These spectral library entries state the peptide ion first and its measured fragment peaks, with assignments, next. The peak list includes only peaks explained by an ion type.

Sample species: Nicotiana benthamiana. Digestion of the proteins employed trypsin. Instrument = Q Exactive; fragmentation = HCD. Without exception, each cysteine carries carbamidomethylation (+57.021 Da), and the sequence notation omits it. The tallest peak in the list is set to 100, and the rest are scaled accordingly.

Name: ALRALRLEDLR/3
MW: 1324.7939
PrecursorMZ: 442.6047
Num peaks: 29
157.133 12 a2
158.092 4 y1-17
175.119 12 y1
185.128 3 b2
270.192 1 y2-18
271.175 4 y2-17
288.202 83 y2
324.202 1 b3-17
332.714 2 b6-17^2
341.229 8 b3
381.228 1 y9^3
403.229 4 y3
412.268 2 b4
436.930 3 parent-17^3
457.775 1 y7^2
462.292 7 b8^2
493.292 5 y8^2
511.295 2 b9-17^2
514.261 2 y4-18
519.805 100 b9^2
525.349 3 b5
532.271 5 y4
562.829 11 y9-17^2
576.351 3 b10^2
619.372 7 y10-17^2
645.354 5 y5
664.424 7 b6-17
777.511 2 b7-17
784.429 1 y6-17
Confidence in the match: 99%